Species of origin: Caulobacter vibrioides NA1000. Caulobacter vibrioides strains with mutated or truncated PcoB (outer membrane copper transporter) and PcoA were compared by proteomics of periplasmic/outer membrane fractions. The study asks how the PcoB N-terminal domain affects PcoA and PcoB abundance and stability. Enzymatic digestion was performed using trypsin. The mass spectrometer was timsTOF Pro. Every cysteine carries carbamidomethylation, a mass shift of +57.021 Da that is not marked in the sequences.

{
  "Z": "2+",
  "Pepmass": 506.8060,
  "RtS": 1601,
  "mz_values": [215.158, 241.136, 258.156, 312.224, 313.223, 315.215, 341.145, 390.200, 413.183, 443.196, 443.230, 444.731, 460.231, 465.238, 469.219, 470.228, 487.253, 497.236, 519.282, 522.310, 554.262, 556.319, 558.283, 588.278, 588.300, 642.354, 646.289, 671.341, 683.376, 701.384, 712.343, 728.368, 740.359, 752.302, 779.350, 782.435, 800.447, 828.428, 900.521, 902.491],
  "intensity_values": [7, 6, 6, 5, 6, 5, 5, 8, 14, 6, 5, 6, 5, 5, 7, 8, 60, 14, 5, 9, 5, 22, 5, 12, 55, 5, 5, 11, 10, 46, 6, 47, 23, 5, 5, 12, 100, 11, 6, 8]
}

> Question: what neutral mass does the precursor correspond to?
M = (m/z − 1.00728) × 2 = 1011.597 Da.

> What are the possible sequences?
{"IVVLTPNEK": 0.99}

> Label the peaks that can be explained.
800.447,y7
487.253,y4
588.300,y5
701.384,y6
782.435,y7-H2O
683.376,y6-H2O
390.200,y3
470.228,y4-NH3
312.224,b3
341.145,int PNE